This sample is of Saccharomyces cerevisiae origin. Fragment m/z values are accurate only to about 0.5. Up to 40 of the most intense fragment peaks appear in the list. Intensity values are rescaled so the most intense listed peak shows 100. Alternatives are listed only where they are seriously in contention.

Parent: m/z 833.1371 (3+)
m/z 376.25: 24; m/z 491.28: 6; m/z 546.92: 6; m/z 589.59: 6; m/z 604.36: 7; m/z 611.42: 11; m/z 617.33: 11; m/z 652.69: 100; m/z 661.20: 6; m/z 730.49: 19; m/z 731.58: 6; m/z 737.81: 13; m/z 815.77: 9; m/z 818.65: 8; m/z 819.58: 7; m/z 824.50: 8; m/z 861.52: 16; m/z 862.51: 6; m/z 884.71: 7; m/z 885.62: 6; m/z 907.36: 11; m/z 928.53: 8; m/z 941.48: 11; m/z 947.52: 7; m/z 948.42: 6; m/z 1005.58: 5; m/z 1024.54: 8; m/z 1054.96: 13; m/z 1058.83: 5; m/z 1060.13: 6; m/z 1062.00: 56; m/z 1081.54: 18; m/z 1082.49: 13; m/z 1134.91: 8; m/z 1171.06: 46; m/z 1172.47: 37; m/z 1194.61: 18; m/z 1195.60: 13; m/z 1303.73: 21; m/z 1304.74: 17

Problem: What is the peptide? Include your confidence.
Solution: [+229.1629]-C[+57.0215]GGLLMYGIPNMK[+229.1629]LDK[+229.1629] (firm, 99%)

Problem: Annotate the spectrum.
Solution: 376.25 is y1; 491.28 is y2; 546.92 is y5++; 604.36 is y3; 617.33 is b4; 652.69 is y7++; 730.49 is b5; 731.58 is b5 isotope; 737.81 is y9++; 861.52 is b6; 862.51 is b6 isotope; 884.71 is y11++; 941.48 is y12++; 947.52 is b13++; 1024.54 is b7; 1054.96 is y15++; 1062.00 is b15++; 1081.54 is b8; 1082.49 is b8 isotope; 1194.61 is b9; 1195.60 is b9 isotope; 1303.73 is y7; 1304.74 is y7 isotope

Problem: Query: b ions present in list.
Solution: b4, b5, b6, b7, b8, b9, b13 and b15.

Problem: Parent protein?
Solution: Glutamate synthase [NADH] (GLT1, Q12680), residues 1817 to 1832.

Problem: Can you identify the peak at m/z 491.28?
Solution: The signal at m/z 491.28 is annotated y2: the last 2 residues (DK), charge 1+.